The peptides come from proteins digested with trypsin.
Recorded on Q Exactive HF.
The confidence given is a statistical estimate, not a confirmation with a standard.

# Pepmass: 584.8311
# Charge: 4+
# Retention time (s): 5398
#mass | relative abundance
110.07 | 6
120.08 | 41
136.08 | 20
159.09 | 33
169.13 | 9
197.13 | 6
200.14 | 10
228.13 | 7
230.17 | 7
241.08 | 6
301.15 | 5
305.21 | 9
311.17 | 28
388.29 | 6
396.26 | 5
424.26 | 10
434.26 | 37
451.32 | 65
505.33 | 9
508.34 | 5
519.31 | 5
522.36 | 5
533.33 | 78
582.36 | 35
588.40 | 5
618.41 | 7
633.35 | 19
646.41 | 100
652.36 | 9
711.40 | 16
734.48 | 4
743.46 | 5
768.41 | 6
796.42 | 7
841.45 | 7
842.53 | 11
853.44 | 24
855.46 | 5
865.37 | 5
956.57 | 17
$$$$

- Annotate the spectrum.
  * 169.13 = internal PV-CO
* 197.13 = internal PV
* 200.14 = internal NI-CO
* 228.13 = internal NI
* 305.21 = whole tag
* 311.17 = internal PVN
* 424.26 = internal IPVN
* 434.26 = b1
* 451.32 = y1
* 505.33 = a2
* 533.33 = b2
* 582.36 = y2
* 618.41 = a3
* 646.41 = b3
* 652.36 = internal PVNILD
* 711.40 = y3
* 743.46 = b4
* 842.53 = b5
* 956.57 = b6

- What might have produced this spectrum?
  - [+304.2071]-EVIPVNILDAQEEMK[+304.2071], 99%

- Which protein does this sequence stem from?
  Bifunctional glutamate/proline--tRNA ligase (Eprs1, A0A8I6GJ92), residues 521 to 535; number of other genes with the same peptide: 1.

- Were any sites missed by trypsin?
  Zero missed sites.